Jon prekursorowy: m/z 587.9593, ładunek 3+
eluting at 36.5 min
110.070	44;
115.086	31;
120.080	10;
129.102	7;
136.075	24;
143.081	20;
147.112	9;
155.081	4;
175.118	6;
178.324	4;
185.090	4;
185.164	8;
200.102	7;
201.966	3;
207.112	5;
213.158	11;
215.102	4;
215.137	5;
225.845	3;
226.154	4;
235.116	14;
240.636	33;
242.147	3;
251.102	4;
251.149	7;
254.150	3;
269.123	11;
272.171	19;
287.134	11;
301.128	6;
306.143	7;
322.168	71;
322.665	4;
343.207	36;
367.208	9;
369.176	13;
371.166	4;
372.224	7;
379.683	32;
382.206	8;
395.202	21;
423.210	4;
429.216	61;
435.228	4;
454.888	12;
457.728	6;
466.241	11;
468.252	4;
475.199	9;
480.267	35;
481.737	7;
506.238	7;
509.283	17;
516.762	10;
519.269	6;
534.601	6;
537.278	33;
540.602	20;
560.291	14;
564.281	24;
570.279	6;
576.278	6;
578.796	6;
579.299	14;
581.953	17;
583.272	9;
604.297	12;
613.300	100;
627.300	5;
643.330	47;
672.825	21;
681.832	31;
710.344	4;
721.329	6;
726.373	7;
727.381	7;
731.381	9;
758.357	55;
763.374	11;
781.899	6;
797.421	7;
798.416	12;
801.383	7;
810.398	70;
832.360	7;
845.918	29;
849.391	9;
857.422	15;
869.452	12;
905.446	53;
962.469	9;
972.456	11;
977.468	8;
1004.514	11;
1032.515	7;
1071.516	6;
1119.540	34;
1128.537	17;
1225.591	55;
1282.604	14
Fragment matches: 110.070 = imm H | 115.086 = a2 | 136.075 = imm Y | 143.081 = b2 | 155.081 = internal PG | 175.118 = y1 | 200.102 = b3 | 215.102 = internal VD | 235.116 = internal HP | 240.636 = y4 2+ | 251.149 = internal IH | 254.150 = internal PGV | 269.123 = b4-H2O | 272.171 = y2 | 287.134 = b4 | 301.128 = internal YH | 322.168 = y5 2+ | 343.207 = y3 | 369.176 = internal PGVD | 371.166 = y6-NH3 2+ | 379.683 = y6 2+ | 382.206 = b5-H2O | 395.202 = internal GSIH | 429.216 = y7 2+ | 480.267 = y4 | 509.283 = a6 | 519.269 = b6-H2O | 537.278 = b6 | 540.602 = y15 3+ | 564.281 = y16 3+ | 581.953 = precursor-H2O 3+ | 583.272 = internal PGVDVD | 604.297 = y11-H2O 2+ | 613.300 = y11 2+ | 643.330 = y5 | 672.825 = y12-H2O 2+ | 681.832 = y12 2+ | 758.357 = y6 | 801.383 = y15-H2O 2+ | 810.398 = y15 2+ | 845.918 = y16 2+ | 857.422 = y7 | 905.446 = b10 | 972.456 = y8 | 1004.514 = b11 | 1071.516 = y9 | 1119.540 = b12 | 1128.537 = y10 | 1225.591 = y11 | 1282.604 = b13
Candidate: AAGSIHPGVDVDYHAPR
Conf.: 0.99
Mods: none | Formula: C77H116N24O24 | Theoretical neutral mass: 1760.8594 Da | Mass error: -1.9 ppm | Bond coverage: 16 of 16 | Stretches of unproven order: none

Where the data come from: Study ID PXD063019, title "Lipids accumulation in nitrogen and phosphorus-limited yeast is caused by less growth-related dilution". The study covers Yarrowia lipolytica and Rhodotorula toruloides. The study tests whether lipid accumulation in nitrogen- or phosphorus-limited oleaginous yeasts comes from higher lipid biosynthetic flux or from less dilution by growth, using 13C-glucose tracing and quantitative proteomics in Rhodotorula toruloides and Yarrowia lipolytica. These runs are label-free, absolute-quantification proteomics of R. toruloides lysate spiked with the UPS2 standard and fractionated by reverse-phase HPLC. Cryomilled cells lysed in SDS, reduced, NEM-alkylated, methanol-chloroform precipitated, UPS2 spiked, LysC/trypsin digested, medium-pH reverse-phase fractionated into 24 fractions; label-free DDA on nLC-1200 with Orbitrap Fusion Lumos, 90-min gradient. Experimental condition: strain: IFO0880; material: cells; method: label-free data-dependent acquisition, Orbitrap Fusion Lumos. Digestion: trypsin. Note that fragmentation was by HCD.